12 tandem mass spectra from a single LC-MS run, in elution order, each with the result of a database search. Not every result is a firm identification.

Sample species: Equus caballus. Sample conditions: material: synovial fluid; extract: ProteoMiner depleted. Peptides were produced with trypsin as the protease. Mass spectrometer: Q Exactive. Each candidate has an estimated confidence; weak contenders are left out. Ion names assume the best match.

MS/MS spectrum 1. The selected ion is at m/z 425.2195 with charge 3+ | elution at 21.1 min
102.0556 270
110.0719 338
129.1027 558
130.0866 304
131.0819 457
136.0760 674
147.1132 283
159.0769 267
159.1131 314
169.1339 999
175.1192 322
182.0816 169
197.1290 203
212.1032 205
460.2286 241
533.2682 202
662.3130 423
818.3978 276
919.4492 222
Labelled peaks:
ion	m/z
y1 +K	147.11
y4 +DRD	533.27
y5 +E	662.31
y7 +GV	818.40
y8 +T	919.45
y8 2+	460.23
b2 +PV	197.13
y1-H2O	129.10
y1-NH3	130.09
a2	169.13
internal-SA-CO	131.08
internal-SA	159.08
E immonium	102.06
ID: PVSATGVEDRDK - 0.99
Monoisotopic mass: 1272.6310 Da

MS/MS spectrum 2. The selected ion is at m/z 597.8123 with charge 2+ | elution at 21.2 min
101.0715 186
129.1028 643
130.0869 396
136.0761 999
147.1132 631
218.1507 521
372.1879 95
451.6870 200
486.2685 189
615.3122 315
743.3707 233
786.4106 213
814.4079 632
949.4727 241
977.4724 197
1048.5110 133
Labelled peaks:
ion	m/z
y1 +K	147.11
y2 +A	218.15
b4	486.27
b5 +E	615.31
b6 +Q	743.37
b6 2+	372.19
b7 +A	814.41
b8 +Y	977.47
b9 +A	1048.51
y1-H2O	129.10
y1-NH3	130.09
a7	786.41
a8	949.47
Q immonium	101.07
Y immonium	136.08
ID: RTEVEQAYAK - 0.99
Monoisotopic mass: 1193.6041 Da
Source protein: Thyroid hormone receptor interactor 10 (TRIP10, A0A3Q2HU88)

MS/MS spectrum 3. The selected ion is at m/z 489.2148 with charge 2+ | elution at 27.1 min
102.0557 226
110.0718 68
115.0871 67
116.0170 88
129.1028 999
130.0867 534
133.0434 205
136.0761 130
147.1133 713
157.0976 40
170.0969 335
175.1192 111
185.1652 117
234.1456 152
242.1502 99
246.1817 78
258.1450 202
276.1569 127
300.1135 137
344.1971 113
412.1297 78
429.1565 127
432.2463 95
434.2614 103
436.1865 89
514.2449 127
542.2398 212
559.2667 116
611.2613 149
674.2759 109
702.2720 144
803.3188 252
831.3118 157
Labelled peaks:
ion	m/z
y1 +K	147.11
y2 +E	276.16
y3 +C[Carbamidomethyl]	436.19
b2 +C[Pyro-carbamidomethyl]R	300.11
b3 +E	429.16
b4 +L	542.24
b5 +C[Carbamidomethyl]	702.27
b6 +E	831.31
y1-H2O	129.10
y1-NH3	130.09
y2-H2O	258.15
b3-NH3	412.13
a1	116.02
a4	514.24
a5	674.28
a6	803.32
internal-RELC[Carbamidomethyl]	559.27
E immonium	102.06
C(cam) immonium	133.04
ID: C[Pyro-carbamidomethyl]RELC[Carbamidomethyl]EK - 0.75

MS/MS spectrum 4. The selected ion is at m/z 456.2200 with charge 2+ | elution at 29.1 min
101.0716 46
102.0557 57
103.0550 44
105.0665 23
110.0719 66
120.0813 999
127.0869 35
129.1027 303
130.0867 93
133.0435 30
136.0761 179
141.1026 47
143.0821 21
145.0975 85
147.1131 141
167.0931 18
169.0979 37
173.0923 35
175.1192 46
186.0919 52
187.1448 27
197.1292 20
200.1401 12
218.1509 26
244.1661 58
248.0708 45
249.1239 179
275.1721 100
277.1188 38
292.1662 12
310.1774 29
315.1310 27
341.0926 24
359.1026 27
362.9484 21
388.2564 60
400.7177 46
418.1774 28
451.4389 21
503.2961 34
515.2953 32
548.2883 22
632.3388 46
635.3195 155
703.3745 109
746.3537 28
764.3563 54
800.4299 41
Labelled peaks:
ion	m/z
y1 +K	147.11
y2 +A	218.15
y3 +G	275.17
y4 +L	388.26
y5 +C[Carbamidomethyl]	548.29
y6 +S	635.32
y7 +E	764.36
b2 +FE	277.12
y1-H2O	129.10
y1-NH3	130.09
y2-H2O	200.14
y7-H2O	746.35
a2	249.12
internal-SC[Carbamidomethyl]	248.07
internal-SC[Carbamidomethyl]LG	418.18
E immonium	102.06
F immonium	120.08
C(cam) immonium	133.04
ID: FESC[Carbamidomethyl]LGAK - 0.99
Monoisotopic mass: 910.4219 Da
Source protein: Cytoplasmic aconitate hydratase (ACO1, A0A9L0STE1)

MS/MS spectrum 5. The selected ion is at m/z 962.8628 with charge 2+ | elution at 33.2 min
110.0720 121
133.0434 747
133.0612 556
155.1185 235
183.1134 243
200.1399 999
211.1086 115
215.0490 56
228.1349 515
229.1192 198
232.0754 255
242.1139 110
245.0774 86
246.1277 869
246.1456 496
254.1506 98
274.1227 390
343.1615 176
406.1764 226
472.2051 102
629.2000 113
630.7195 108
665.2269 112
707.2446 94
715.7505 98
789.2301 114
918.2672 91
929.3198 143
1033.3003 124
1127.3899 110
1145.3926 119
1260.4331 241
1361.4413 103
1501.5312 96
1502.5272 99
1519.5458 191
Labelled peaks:
ion	m/z
y1 +N	133.06
y2 +L	246.15
y3 +C[Carbamidomethyl]	406.18
b2 +NL	228.13
b3 +D	343.16
b4 +E	472.21
b7 +C[Carbamidomethyl]C[Carbamidomethyl]H	929.32
b9 +SE	1145.39
b10 +D	1260.43
b10 2+	630.72
b13 +STA	1519.55
y2-NH3	229.12
b2-NH3	211.11
b9-H2O	1127.39
b11-H2O 2+	665.23
b12-H2O 2+	715.75
b13-H2O	1501.53
b13-NH3	1502.53
a2	200.14
internal-AC[Carbamidomethyl]	232.08
internal-DE	245.08
internal-C[Carbamidomethyl]L-CO	246.13
internal-C[Carbamidomethyl]L	274.12
H immonium	110.07
C(cam) immonium	133.04
ID: NLDEC[Carbamidomethyl]C[Carbamidomethyl]HSEDSTAC[Carbamidomethyl]LN - 0.99
Monoisotopic mass: 1923.7033 Da
Source protein: Vitamin D-binding protein (GC, F6T0P6)

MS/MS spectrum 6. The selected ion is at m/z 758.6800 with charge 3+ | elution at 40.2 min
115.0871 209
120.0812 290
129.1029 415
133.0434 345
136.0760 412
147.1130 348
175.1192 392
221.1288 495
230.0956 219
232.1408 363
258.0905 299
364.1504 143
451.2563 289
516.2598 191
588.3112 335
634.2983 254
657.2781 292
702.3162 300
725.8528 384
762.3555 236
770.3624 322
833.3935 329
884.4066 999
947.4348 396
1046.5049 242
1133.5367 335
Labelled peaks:
ion	m/z
y1 +R	175.12
y2 +G	232.14
y5 +C[Carbamidomethyl]IE	634.30
y6 +Q	762.36
y7 +A	833.39
y8 +N	947.43
y9 +V	1046.50
y10 +S	1133.54
b5	657.28
b6 +L	770.36
b7 +N	884.41
a1	133.04
internal-PC[Carbamidomethyl]-CO	230.10
internal-PC[Carbamidomethyl]	258.09
ID: C[Carbamidomethyl]RNPELNPC[Carbamidomethyl]SVNAQC[Carbamidomethyl]IEGR - 0.99
Monoisotopic mass: 2273.0100 Da
Source protein: Thrombospondin-4 (THBS4, F7E0P3)

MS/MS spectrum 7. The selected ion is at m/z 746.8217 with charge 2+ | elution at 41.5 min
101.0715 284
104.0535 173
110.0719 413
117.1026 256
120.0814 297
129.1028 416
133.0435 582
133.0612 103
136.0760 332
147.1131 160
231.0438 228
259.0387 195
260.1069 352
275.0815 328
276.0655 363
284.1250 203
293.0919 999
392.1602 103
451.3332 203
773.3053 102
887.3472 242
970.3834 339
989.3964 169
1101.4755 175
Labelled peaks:
ion	m/z
y1 +N	133.06
y2 +C[Carbamidomethyl]	293.09
y3 +V	392.16
b7	773.31
b8 +N	887.35
b10 +TI	1101.48
y2-H2O	275.08
y2-NH3	276.07
b9-H2O	970.38
internal-VC[Carbamidomethyl]	260.11
M immonium	104.05
H immonium	110.07
F immonium	120.08
C(cam) immonium	133.04
ID: FNMHGDANTIVC[Carbamidomethyl]N - 0.90
Monoisotopic mass: 1491.6235 Da

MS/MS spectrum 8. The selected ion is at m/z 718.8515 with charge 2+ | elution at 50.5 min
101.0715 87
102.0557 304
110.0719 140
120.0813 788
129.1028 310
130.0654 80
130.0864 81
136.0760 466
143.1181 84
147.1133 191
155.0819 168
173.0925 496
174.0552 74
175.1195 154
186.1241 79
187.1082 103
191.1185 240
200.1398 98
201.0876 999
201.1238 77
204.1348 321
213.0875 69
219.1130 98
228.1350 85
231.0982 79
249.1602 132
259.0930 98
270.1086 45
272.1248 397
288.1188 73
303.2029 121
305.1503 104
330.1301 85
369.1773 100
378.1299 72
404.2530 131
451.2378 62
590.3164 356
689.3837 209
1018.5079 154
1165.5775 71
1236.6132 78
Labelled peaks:
ion	m/z
y1 +K	147.11
y2 +G	204.13
y3 +V	303.20
y4 +T	404.25
y6 +GE	590.32
y7 +V	689.38
y10 +DDV	1018.51
y11 +F	1165.58
y12 +A	1236.61
b2 +AE	201.09
b3 +A	272.12
y1-H2O	129.10
y1-NH3	130.09
y2-H2O	186.12
y2-NH3	187.11
a2	173.09
internal-AF-CO	191.12
internal-TV	201.12
internal-ET-H2O	213.09
internal-AF	219.11
internal-ET	231.10
internal-GET-H2O	270.11
internal-GET	288.12
internal-DDV	330.13
internal-FDD	378.13
E immonium	102.06
F immonium	120.08
ID: AEAFDDVVGETVGK - 0.99
Monoisotopic mass: 1435.6831 Da
Source protein: Microtubule-associated protein (MAP4, A0A3Q2LJQ0)

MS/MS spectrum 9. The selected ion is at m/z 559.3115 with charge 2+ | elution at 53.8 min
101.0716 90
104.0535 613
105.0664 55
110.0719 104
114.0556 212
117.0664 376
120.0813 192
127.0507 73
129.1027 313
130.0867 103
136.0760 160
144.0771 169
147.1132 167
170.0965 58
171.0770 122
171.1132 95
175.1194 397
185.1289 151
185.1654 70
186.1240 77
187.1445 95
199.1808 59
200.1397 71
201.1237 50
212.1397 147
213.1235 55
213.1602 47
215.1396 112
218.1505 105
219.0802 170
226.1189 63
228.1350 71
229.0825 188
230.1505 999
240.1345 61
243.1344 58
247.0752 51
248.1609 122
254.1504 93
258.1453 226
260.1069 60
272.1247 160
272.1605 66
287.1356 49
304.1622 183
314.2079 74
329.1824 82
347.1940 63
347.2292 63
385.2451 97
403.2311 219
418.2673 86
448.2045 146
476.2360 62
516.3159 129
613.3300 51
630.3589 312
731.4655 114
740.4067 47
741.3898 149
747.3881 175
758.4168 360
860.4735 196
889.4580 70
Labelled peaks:
ion	m/z
y1 +K	147.11
y2 +A	218.15
y3 +E	347.19
y4 +E	476.24
y7 +GTL	747.39
y8 +L	860.47
b2 +[Carbamidomethyl]-SL	258.15
y1-H2O	129.10
y1-NH3	130.09
y2-H2O	200.14
y2-NH3	201.12
y3-H2O	329.18
b2-H2O	240.13
a1	117.07
a2	230.15
internal-LGT-H2O	254.15
internal-LGT	272.16
internal-LLGT	385.25
ID: [Carbamidomethyl]-SLLGTLEEAK - 0.70

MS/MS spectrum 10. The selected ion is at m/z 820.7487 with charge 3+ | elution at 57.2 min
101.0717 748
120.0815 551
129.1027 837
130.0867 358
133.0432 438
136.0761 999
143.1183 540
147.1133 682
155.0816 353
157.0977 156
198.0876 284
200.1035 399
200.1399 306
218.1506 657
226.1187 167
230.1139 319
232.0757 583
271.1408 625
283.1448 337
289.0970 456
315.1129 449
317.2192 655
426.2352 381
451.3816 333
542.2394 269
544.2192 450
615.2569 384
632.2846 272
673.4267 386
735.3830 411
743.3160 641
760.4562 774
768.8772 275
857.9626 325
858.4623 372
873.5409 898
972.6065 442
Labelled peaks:
ion	m/z
y1 +K	147.11
y2 +A	218.15
y3 +V	317.22
y7	673.43
y8 +S	760.46
y9 +L	873.54
y10 +V	972.61
y17 2+	857.96
b2 +AC[Carbamidomethyl]	232.08
y1-H2O	129.10
y1-NH3	130.09
y2-H2O	200.14
b5-H2O	542.24
internal-SAA	230.11
internal-PGC[Carbamidomethyl]	315.11
internal-PGC[Carbamidomethyl]TQ	544.22
internal-PGC[Carbamidomethyl]TQA	615.26
Q immonium	101.07
C(cam) immonium	133.04
y17 2+ iso1	858.46
ID: AC[Carbamidomethyl]QSLGEPGC[Carbamidomethyl]TQAQVLSAATIVAK - 0.90
Monoisotopic mass: 2459.2148 Da
Source protein: Talin 1 (TLN1, A0A9L0T6A2)

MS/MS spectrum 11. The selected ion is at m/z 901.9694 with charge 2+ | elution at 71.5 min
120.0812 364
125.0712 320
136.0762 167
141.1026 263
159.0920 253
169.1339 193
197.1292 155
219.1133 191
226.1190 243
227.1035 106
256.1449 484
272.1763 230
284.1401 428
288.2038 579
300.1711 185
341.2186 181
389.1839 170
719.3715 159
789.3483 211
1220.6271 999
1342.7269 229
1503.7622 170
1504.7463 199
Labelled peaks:
ion	m/z
y2 +LR	288.20
y6	719.37
y10	1220.63
y12 +PW	1503.76
b2 +LW	300.17
a2	272.18
internal-PQ	226.12
internal-WP-CO	256.14
internal-WP	284.14
internal-PQY	389.18
Y immonium	136.08
W immonium	159.09
ID: LWPWPQYIQTSDLR - 0.90
Monoisotopic mass: 1801.9152 Da
Source protein: Beta-hexosaminidase (HEXA, A0A5F5PPC4)

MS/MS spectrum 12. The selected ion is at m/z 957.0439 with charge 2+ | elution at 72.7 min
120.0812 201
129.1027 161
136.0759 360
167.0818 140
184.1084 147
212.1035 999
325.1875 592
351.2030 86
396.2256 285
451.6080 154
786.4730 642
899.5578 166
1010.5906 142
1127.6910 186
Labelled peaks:
ion	m/z
y8	786.47
y9 +L	899.56
b2 +PN	212.10
b3 +L	325.19
b4 +A	396.23
y1-H2O	129.10
y10-NH3	1010.59
a2	184.11
Y immonium	136.08
ID: PNLAYDIVQLPTGLTGIK - 0.90
Monoisotopic mass: 1912.0670 Da
Source protein: Heat shock 70 kDa protein 4 (HSPA4, F6YZJ4)